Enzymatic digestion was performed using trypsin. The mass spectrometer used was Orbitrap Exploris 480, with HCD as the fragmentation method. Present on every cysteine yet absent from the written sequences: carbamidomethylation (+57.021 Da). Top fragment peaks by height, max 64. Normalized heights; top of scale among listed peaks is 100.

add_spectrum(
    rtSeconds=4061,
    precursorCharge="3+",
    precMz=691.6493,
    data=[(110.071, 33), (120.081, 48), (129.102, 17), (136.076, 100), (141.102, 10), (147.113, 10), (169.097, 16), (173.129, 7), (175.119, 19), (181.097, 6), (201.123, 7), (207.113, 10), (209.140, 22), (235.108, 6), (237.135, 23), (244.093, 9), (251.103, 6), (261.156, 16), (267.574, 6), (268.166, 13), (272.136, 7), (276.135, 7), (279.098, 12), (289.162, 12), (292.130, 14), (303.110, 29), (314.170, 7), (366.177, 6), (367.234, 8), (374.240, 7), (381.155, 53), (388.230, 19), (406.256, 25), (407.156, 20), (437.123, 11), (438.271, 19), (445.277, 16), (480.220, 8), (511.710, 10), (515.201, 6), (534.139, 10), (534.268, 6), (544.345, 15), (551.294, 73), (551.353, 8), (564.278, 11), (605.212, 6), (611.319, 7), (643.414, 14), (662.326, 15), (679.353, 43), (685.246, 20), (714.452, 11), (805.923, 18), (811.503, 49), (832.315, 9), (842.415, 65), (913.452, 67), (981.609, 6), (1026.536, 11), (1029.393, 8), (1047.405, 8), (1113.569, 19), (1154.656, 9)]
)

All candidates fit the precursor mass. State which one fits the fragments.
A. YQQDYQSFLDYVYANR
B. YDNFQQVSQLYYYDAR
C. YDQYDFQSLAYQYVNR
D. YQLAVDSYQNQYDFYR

(C)
Per candidate, the matched b and y ions number 3 for A, 3 for B, 14 for C and 2 for D.

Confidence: very strong, 99%
Fragment ions:
* 136.08 = imm Y
* 551.29 = y4+
* 913.45 = y7+
* 842.42 = y6+
* 120.08 = imm F
* 679.35 = y5+
* 685.25 = b5+
* 407.16 = b3+
* 1113.57 = y9+
* 388.23 = y3+
* 175.12 = y1+
* 662.33 = y5-NH3+
* 292.13 = int. QY
* 289.16 = y2+
* 279.10 = b2+
* 1026.54 = y8+
* 207.11 = int. AY-CO
* 832.32 = b6+
* 244.09 = int. DQ
* 1029.39 = b8-H2O+
* 1047.41 = b8+
* 201.12 = int. SL
* 272.14 = y2-NH3+
* 173.13 = int. SL-CO
* 276.14 = int. FQ
* 235.11 = int. AY
* 534.27 = y4-NH3+
* 251.10 = a2+